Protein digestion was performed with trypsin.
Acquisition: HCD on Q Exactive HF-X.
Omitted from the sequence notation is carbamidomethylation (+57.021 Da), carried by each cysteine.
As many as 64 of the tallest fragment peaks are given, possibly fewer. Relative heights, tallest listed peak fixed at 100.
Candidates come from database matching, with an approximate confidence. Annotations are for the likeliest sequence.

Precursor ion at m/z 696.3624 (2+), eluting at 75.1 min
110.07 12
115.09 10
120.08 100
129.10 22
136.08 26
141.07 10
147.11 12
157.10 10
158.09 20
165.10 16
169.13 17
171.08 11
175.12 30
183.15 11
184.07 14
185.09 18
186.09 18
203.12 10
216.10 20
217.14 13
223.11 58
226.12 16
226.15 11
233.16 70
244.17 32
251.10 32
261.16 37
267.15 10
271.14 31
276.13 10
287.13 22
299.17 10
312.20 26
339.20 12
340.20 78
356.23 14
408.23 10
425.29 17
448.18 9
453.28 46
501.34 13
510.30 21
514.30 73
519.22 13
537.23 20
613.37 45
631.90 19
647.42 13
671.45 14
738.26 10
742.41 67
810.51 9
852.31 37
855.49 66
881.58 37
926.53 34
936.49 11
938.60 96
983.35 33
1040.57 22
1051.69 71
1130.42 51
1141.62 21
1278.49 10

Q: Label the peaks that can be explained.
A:
- 175.12: y1 +R
- 514.30: y4 +PLE
- 613.37: y5 +V
- 742.41: y6 +E
- 855.49: y7 +L
- 926.53: y8 +A
- 1040.57: y9 +N
- 1141.62: y10 +T
- 251.10: b2 +SY
- 537.23: b5 +TNA
- 158.09: y1-NH3
- 287.13: y2-NH3
- 448.18: b4-H2O
- 519.22: b5-H2O
- 223.11: a2
- 299.17: internal-NAL
- 136.08: Y immonium

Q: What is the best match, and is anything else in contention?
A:
#1 SYTNALEVPLER: secure

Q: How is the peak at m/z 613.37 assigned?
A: m/z 613.37, ion y5, the last 5 residues (VPLER), charge 1+.

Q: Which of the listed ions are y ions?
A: y1, y4, y5, y6, y7, y8, y9 and y10.